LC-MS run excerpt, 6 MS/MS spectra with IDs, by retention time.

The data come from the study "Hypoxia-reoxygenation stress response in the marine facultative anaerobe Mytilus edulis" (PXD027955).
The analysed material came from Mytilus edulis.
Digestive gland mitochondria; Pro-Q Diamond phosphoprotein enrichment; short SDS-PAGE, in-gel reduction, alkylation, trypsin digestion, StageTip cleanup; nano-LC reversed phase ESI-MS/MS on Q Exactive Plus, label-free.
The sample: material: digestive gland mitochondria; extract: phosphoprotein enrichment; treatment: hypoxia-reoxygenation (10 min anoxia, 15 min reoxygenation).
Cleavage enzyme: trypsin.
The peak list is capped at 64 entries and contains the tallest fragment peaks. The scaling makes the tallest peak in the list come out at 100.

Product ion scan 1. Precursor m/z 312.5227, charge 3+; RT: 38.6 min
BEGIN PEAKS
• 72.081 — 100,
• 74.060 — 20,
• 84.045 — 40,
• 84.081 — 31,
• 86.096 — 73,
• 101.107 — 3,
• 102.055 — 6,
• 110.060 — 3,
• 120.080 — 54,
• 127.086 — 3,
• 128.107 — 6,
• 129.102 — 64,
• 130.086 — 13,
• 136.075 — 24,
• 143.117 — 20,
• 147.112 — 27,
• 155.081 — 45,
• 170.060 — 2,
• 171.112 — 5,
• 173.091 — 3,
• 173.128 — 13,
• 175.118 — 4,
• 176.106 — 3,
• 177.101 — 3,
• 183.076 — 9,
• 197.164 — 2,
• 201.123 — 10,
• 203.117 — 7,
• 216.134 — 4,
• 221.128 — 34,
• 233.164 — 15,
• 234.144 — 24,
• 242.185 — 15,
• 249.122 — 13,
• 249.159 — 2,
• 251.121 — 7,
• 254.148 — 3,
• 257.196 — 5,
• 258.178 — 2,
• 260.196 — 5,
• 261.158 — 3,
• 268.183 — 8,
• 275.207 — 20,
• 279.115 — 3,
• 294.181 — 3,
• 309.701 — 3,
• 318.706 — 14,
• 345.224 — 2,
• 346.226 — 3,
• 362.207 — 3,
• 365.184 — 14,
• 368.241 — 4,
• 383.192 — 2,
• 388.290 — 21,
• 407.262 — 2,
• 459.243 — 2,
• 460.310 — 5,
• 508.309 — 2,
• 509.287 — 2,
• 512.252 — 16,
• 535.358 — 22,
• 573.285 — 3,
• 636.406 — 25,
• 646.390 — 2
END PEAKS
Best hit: EAVTFLKK (very high, 99%)
Intensity explained: 77% | Order taken from the database: E1-A2
Identified fragments:
BEGIN PEAKS
• 72.081 — 100 immonium V,
• 74.060 — 20 y1^2+,
• 84.045 — 40 immonium E-H2O,
• 84.081 — 31 immonium K-NH3,
• 86.096 — 73 immonium L/I,
• 101.107 — 3 immonium K,
• 102.055 — 6 a1,
• 110.060 — 3 ?,
• 120.080 — 54 immonium F,
• 127.086 — 3 ?,
• 128.107 — 6 ?,
• 129.102 — 64 y1-H2O,
• 130.086 — 13 y1-NH3,
• 136.075 — 24 ?,
• 143.117 — 20 int AV-CO,
• 147.112 — 27 y1,
• 155.081 — 45 ?,
• 170.060 — 2 ?,
• 171.112 — 5 int AV,
• 173.091 — 3 a2,
• 173.128 — 13 int VT-CO,
• 175.118 — 4 ?,
• 176.106 — 3 ?,
• 177.101 — 3 ?,
• 183.076 — 9 b2-H2O,
• 197.164 — 2 ?,
• 201.123 — 10 int VT,
• 203.117 — 7 ?,
• 216.134 — 4 ?,
• 221.128 — 34 int TF-CO,
• 233.164 — 15 int FL-CO,
• 234.144 — 24 ?,
• 242.185 — 15 int LK,
• 249.122 — 13 int TF,
• 249.159 — 2 ?,
• 251.121 — 7 ?,
• 254.148 — 3 ?,
• 257.196 — 5 y2-H2O,
• 258.178 — 2 y2-NH3,
• 260.196 — 5 ?,
• 261.158 — 3 int FL,
• 268.183 — 8 y4^2+,
• 275.207 — 20 y2,
• 279.115 — 3 ?,
• 294.181 — 3 ?,
• 309.701 — 3 y5-H2O^2+,
• 318.706 — 14 y5^2+,
• 345.224 — 2 ?,
• 346.226 — 3 ?,
• 362.207 — 3 int TFL,
• 365.184 — 14 ?,
• 368.241 — 4 y6^2+,
• 383.192 — 2 b4-H2O,
• 388.290 — 21 y3,
• 407.262 — 2 ?,
• 459.243 — 2 ?,
• 460.310 — 5 ?,
• 508.309 — 2 ?,
• 509.287 — 2 ?,
• 512.252 — 16 ?,
• 535.358 — 22 y4,
• 573.285 — 3 ?,
• 636.406 — 25 y5,
• 646.390 — 2 ?
END PEAKS

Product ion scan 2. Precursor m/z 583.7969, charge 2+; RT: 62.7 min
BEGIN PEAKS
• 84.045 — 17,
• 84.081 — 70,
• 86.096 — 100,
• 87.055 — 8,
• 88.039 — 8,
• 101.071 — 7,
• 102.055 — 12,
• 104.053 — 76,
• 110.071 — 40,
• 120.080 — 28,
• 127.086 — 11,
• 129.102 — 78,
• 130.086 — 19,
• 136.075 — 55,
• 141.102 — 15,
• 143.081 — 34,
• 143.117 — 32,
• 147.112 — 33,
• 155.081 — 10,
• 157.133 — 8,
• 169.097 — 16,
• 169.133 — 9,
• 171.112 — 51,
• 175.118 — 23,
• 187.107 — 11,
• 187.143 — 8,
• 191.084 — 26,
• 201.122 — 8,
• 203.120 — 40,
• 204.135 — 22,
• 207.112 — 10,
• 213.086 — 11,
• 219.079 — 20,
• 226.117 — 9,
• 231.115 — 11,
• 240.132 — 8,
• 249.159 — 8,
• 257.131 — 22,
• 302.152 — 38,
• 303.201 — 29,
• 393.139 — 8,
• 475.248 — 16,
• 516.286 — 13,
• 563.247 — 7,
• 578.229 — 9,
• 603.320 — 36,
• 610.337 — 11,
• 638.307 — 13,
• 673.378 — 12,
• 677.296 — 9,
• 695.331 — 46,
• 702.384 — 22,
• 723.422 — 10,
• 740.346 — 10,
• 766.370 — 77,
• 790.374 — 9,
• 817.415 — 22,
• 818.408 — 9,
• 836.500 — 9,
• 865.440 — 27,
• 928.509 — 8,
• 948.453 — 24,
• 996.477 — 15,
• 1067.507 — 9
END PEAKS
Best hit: VAMVAGYGDVGK (very high, 99%)
Intensity explained: 50% | Order taken from the database: G8-D9
Identified fragments:
BEGIN PEAKS
• 84.045 — 17 ?,
• 84.081 — 70 immonium K-NH3,
• 86.096 — 100 ?,
• 87.055 — 8 ?,
• 88.039 — 8 immonium D,
• 101.071 — 7 ?,
• 102.055 — 12 ?,
• 104.053 — 76 immonium M,
• 110.071 — 40 ?,
• 120.080 — 28 ?,
• 127.086 — 11 ?,
• 129.102 — 78 y1-H2O,
• 130.086 — 19 y1-NH3,
• 136.075 — 55 immonium Y,
• 141.102 — 15 ?,
• 143.081 — 34 ?,
• 143.117 — 32 a2,
• 147.112 — 33 y1,
• 155.081 — 10 ?,
• 157.133 — 8 ?,
• 169.097 — 16 ?,
• 169.133 — 9 ?,
• 171.112 — 51 b2,
• 175.118 — 23 ?,
• 187.107 — 11 y2-NH3,
• 187.143 — 8 ?,
• 191.084 — 26 ?,
• 201.122 — 8 ?,
• 203.120 — 40 ?,
• 204.135 — 22 y2,
• 207.112 — 10 ?,
• 213.086 — 11 ?,
• 219.079 — 20 ?,
• 226.117 — 9 ?,
• 231.115 — 11 ?,
• 240.132 — 8 ?,
• 249.159 — 8 ?,
• 257.131 — 22 ?,
• 302.152 — 38 b3,
• 303.201 — 29 y3,
• 393.139 — 8 int GYGD,
• 475.248 — 16 y5,
• 516.286 — 13 ?,
• 563.247 — 7 ?,
• 578.229 — 9 ?,
• 603.320 — 36 ?,
• 610.337 — 11 ?,
• 638.307 — 13 y6,
• 673.378 — 12 ?,
• 677.296 — 9 ?,
• 695.331 — 46 y7,
• 702.384 — 22 ?,
• 723.422 — 10 ?,
• 740.346 — 10 ?,
• 766.370 — 77 y8,
• 790.374 — 9 ?,
• 817.415 — 22 ?,
• 818.408 — 9 ?,
• 836.500 — 9 ?,
• 865.440 — 27 y9,
• 928.509 — 8 ?,
• 948.453 — 24 ?,
• 996.477 — 15 y10,
• 1067.507 — 9 y11
END PEAKS

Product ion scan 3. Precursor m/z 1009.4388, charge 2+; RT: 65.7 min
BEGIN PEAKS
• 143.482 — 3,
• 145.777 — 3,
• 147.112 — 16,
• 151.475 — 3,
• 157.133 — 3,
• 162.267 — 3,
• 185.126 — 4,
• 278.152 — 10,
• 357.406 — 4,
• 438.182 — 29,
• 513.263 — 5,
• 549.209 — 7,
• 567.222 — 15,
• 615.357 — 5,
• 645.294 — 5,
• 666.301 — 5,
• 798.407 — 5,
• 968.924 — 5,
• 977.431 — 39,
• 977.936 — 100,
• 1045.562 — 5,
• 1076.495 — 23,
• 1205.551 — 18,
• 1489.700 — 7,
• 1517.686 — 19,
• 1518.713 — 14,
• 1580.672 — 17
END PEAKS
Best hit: LAEQAERYDEM[Oxidation]VEC[Carbamidomethyl]MK (very high, 99%)
Intensity explained: 53% | Order taken from the database: L1-A2, E3-A5, E6-R7, Y8-D9
Identified fragments:
BEGIN PEAKS
• 143.482 — 3 ?,
• 145.777 — 3 ?,
• 147.112 — 16 y1,
• 151.475 — 3 ?,
• 157.133 — 3 a2,
• 162.267 — 3 ?,
• 185.126 — 4 b2,
• 278.152 — 10 y2,
• 357.406 — 4 ?,
• 438.182 — 29 y3,
• 513.263 — 5 b5,
• 549.209 — 7 y4-H2O,
• 567.222 — 15 y4,
• 615.357 — 5 ?,
• 645.294 — 5 ?,
• 666.301 — 5 y5,
• 798.407 — 5 b7,
• 968.924 — 5 ?,
• 977.431 — 39 precursor-CH4SO^2+,
• 977.936 — 100 ?,
• 1045.562 — 5 ?,
• 1076.495 — 23 b9,
• 1205.551 — 18 b10,
• 1489.700 — 7 ?,
• 1517.686 — 19 ?,
• 1518.713 — 14 ?,
• 1580.672 — 17 b13
END PEAKS

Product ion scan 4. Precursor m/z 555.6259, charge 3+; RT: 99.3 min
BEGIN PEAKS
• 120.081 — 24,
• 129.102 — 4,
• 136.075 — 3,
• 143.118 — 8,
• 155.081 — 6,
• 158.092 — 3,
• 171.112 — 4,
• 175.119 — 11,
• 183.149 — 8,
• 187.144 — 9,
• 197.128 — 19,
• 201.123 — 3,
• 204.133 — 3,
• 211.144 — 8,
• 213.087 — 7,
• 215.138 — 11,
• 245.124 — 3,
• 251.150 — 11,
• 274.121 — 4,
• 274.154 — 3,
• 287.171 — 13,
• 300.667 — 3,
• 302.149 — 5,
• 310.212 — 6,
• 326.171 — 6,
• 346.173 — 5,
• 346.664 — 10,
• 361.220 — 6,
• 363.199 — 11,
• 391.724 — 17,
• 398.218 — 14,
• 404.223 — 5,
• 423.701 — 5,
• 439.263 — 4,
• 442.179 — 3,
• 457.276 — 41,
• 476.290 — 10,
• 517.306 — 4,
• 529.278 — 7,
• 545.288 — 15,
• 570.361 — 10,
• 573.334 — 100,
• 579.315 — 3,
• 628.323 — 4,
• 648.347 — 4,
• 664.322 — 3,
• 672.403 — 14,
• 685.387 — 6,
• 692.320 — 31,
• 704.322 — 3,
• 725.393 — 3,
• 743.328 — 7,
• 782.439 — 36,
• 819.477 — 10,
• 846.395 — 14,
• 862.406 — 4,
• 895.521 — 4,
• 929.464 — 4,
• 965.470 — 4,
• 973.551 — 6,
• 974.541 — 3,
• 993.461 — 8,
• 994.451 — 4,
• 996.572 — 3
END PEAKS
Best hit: LHFFM[Oxidation]PGFVPLTSR (very high, 99%)
Intensity explained: 63% | Order taken from the database: L1-H2, P6-G7, P10-L11, T12-S13
Identified fragments:
BEGIN PEAKS
• 120.081 — 24 immonium F,
• 129.102 — 4 ?,
• 136.075 — 3 ?,
• 143.118 — 8 ?,
• 155.081 — 6 int PG,
• 158.092 — 3 y1-NH3,
• 171.112 — 4 ?,
• 175.119 — 11 y1,
• 183.149 — 8 int PL-CO,
• 187.144 — 9 int LT-CO,
• 197.128 — 19 int VP,
• 201.123 — 3 ?,
• 204.133 — 3 ?,
• 211.144 — 8 int PL,
• 213.087 — 7 ?,
• 215.138 — 11 int LT,
• 245.124 — 3 y2-NH3,
• 251.150 — 11 b2,
• 274.121 — 4 ?,
• 274.154 — 3 ?,
• 287.171 — 13 y5^2+,
• 300.667 — 3 ?,
• 302.149 — 5 int PGF,
• 310.212 — 6 int VPL,
• 326.171 — 6 ?,
• 346.173 — 5 y3-NH3,
• 346.664 — 10 b5^2+,
• 361.220 — 6 ?,
• 363.199 — 11 y3,
• 391.724 — 17 ?,
• 398.218 — 14 b3,
• 404.223 — 5 ?,
• 423.701 — 5 b7^2+,
• 439.263 — 4 ?,
• 442.179 — 3 int FFM[Oxidation],
• 457.276 — 41 ?,
• 476.290 — 10 ?,
• 517.306 — 4 ?,
• 529.278 — 7 ?,
• 545.288 — 15 b4,
• 570.361 — 10 ?,
• 573.334 — 100 y5,
• 579.315 — 3 ?,
• 628.323 — 4 b5-CH4SO,
• 648.347 — 4 ?,
• 664.322 — 3 a5,
• 672.403 — 14 y6,
• 685.387 — 6 ?,
• 692.320 — 31 b5,
• 704.322 — 3 ?,
• 725.393 — 3 ?,
• 743.328 — 7 ?,
• 782.439 — 36 ?,
• 819.477 — 10 y7,
• 846.395 — 14 b7,
• 862.406 — 4 ?,
• 895.521 — 4 ?,
• 929.464 — 4 b8-CH4SO,
• 965.470 — 4 a8,
• 973.551 — 6 y9,
• 974.541 — 3 ?,
• 993.461 — 8 b8,
• 994.451 — 4 ?,
• 996.572 — 3 ?
END PEAKS

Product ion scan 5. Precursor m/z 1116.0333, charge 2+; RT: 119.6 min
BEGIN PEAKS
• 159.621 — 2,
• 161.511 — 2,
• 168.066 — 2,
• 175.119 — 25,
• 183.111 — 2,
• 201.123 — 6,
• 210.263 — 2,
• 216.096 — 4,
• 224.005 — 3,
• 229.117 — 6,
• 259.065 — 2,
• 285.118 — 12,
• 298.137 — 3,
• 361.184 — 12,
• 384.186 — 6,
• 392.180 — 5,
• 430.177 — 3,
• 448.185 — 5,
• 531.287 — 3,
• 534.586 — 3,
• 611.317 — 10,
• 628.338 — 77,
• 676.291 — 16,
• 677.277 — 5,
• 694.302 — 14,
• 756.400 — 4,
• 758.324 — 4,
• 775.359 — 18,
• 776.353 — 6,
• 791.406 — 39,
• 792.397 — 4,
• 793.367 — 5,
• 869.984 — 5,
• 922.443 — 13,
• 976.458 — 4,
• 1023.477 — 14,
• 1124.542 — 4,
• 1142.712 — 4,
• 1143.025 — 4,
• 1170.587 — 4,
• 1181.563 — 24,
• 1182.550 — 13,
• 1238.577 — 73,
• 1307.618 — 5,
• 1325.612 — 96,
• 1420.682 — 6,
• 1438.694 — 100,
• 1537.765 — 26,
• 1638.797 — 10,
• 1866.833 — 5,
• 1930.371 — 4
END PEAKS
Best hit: DLYSNTVLSGGTTMYPGIADR (very high, 99%)
Intensity explained: 83% | Order taken from the database: D1-L2, S4-N5, G17-I18, A19-D20
Identified fragments:
BEGIN PEAKS
• 159.621 — 2 ?,
• 161.511 — 2 ?,
• 168.066 — 2 ?,
• 175.119 — 25 y1,
• 183.111 — 2 ?,
• 201.123 — 6 a2,
• 210.263 — 2 ?,
• 216.096 — 4 int NT,
• 224.005 — 3 ?,
• 229.117 — 6 b2,
• 259.065 — 2 ?,
• 285.118 — 12 ?,
• 298.137 — 3 ?,
• 361.184 — 12 y3,
• 384.186 — 6 ?,
• 392.180 — 5 b3,
• 430.177 — 3 ?,
• 448.185 — 5 ?,
• 531.287 — 3 y5,
• 534.586 — 3 ?,
• 611.317 — 10 y6-NH3,
• 628.338 — 77 y6,
• 676.291 — 16 b6-H2O,
• 677.277 — 5 b6-NH3,
• 694.302 — 14 b6,
• 756.400 — 4 ?,
• 758.324 — 4 ?,
• 775.359 — 18 b7-H2O,
• 776.353 — 6 ?,
• 791.406 — 39 y7,
• 792.397 — 4 ?,
• 793.367 — 5 b7,
• 869.984 — 5 ?,
• 922.443 — 13 y8,
• 976.458 — 4 b9-NH3,
• 1023.477 — 14 ?,
• 1124.542 — 4 y10,
• 1142.712 — 4 ?,
• 1143.025 — 4 ?,
• 1170.587 — 4 ?,
• 1181.563 — 24 y11,
• 1182.550 — 13 ?,
• 1238.577 — 73 y12,
• 1307.618 — 5 ?,
• 1325.612 — 96 y13,
• 1420.682 — 6 y14-H2O,
• 1438.694 — 100 y14,
• 1537.765 — 26 y15,
• 1638.797 — 10 y16,
• 1866.833 — 5 ?,
• 1930.371 — 4 ?
END PEAKS

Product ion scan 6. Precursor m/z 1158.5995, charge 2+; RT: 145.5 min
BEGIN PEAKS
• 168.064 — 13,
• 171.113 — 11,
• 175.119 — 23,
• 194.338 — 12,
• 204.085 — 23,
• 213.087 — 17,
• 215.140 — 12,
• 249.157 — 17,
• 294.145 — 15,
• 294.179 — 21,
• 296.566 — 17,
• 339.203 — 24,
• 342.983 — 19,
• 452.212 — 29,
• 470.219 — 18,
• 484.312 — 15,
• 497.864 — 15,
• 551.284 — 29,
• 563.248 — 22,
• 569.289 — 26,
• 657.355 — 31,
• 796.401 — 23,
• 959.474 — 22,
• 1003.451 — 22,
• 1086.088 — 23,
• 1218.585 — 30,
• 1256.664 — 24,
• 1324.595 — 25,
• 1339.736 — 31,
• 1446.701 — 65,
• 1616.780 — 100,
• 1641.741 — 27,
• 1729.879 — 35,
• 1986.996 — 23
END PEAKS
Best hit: ETVGTVIGIDLGTTYSC[Carbamidomethyl]VGVFK (high, 90%)
Intensity explained: 52% | Order taken from the database: E1-V3, G4-V6, G8-I9, D10-L11, G12-T13, S16-V20, F21-K22
Identified fragments:
BEGIN PEAKS
• 168.064 — 13 ?,
• 171.113 — 11 int IG,
• 175.119 — 23 ?,
• 194.338 — 12 ?,
• 204.085 — 23 ?,
• 213.087 — 17 b2-H2O,
• 215.140 — 12 ?,
• 249.157 — 17 ?,
• 294.145 — 15 ?,
• 294.179 — 21 y2,
• 296.566 — 17 ?,
• 339.203 — 24 ?,
• 342.983 — 19 ?,
• 452.212 — 29 ?,
• 470.219 — 18 b5-H2O,
• 484.312 — 15 ?,
• 497.864 — 15 ?,
• 551.284 — 29 ?,
• 563.248 — 22 ?,
• 569.289 — 26 b6-H2O,
• 657.355 — 31 ?,
• 796.401 — 23 y7,
• 959.474 — 22 y8,
• 1003.451 — 22 ?,
• 1086.088 — 23 ?,
• 1218.585 — 30 y11,
• 1256.664 — 24 b13,
• 1324.595 — 25 ?,
• 1339.736 — 31 b14-H2O,
• 1446.701 — 65 y13,
• 1616.780 — 100 y15,
• 1641.741 — 27 ?,
• 1729.879 — 35 y16,
• 1986.996 — 23 y19
END PEAKS